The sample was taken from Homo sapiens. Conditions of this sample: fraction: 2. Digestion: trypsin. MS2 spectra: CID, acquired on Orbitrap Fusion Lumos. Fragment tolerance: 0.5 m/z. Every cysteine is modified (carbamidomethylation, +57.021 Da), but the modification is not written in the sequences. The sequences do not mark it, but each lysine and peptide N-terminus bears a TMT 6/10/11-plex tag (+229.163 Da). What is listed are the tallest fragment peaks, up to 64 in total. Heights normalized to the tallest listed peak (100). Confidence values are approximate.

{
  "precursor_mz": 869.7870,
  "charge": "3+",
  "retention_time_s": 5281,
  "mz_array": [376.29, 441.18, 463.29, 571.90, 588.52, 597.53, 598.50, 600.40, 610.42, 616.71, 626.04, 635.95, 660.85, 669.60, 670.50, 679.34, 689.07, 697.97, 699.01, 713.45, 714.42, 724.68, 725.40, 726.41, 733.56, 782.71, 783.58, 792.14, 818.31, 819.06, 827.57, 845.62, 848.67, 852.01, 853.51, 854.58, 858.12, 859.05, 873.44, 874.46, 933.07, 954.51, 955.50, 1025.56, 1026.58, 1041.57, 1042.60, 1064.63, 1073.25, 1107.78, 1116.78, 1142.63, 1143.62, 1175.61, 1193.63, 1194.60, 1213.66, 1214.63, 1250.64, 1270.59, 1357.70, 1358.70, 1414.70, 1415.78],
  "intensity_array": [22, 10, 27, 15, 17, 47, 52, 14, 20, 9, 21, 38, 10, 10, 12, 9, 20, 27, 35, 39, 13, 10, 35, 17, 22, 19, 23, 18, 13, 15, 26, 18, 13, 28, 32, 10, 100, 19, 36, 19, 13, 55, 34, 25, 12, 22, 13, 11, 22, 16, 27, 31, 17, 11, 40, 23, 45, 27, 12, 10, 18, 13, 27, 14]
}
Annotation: y1 +K (376.29), y2 +S (463.29), y3 +F (610.42), y4 +D (725.40), y5 +Q (853.51), y6 +T (954.51), y7 +A (1025.56), y9 +PA (1193.63), y9++ (597.53), y10 +G (1250.64), y10++ (626.04), y11++ +S (669.60), y12++ +G (697.97), y13++ +A (733.56), b3 +ELQ (600.40), b4 +I (713.45), b5 +C (873.44), b7 +PA (1041.57), b8 +T (1142.63), b9 +A (1213.66), b10 +G (1270.59), b10++ (635.95), b11 +S (1357.70), b11++ (679.34), b12 +G (1414.70), b14++ +PA (792.14), b15++ +A (827.57), b19++ (1073.25), y9-H2O (1175.61), b11-H2O++ (670.50), b12-H2O++ (699.01), b17-H2O++ (933.07), b20-H2O++ (1107.78), b4 isotope (714.42), y4 isotope (726.41), y5 isotope (854.58), b5 isotope (874.46), y6 isotope (955.50), y7 isotope (1026.58), b7 isotope (1042.60), b8 isotope (1143.62), y9 isotope (1194.60), b9 isotope (1214.63), b11 isotope (1358.70), b12 isotope (1415.78)
Best match: ELQICPATAGSGPAATQDFSK (confidence 0.99)
PTMs: only the fixed ones
Formula: C107[13C]8H185N27[15N]2O37S
Error: -0.9 ppm
Cleavages seen: 16 of 20
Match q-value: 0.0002
Taxon: Homo sapiens
Order taken from the database: E1-Q3, P6-A7, P13-A14